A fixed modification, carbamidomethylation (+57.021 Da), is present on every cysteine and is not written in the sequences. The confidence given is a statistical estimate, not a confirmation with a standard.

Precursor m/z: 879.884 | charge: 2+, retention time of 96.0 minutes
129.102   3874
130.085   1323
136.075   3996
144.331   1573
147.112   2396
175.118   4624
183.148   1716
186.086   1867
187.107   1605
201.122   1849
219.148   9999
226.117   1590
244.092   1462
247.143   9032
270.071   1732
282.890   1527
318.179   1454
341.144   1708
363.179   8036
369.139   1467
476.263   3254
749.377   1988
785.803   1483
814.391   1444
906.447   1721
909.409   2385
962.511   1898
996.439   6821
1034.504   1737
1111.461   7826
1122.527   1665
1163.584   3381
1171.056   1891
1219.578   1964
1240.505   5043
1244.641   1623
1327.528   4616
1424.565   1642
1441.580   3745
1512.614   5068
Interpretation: VFANSEDSCCLLGMR (prob. 99%)
Molecular formula: C71H115N21O25S3
Explained intensity: 62%
Backbone bonds with an ion: 11 of 14
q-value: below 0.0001
Protein's organism: Sparus aurata
Precursor neutral mass: 1757.753 Da
Order taken from the database: V1-F2, C10-L11, G13-M14
Peak annotations: y1+ 175.118, internal AN 186.086, a2+ 219.148, b2+ 247.143, b3+ 318.179, y3+ 363.179, y4+ 476.263, y6+ 749.377, y7+ 909.409, y8+ 996.439, y9+ 1111.461, y10+ 1240.505, y11+ 1327.528, y12-NH3+ 1424.565, y12+ 1441.580, y13+ 1512.614

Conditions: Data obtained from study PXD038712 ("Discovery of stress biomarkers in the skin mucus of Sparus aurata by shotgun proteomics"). Origin (species): Sparus aurata. The proteins underwent trypsin digestion. Run on Q Exactive.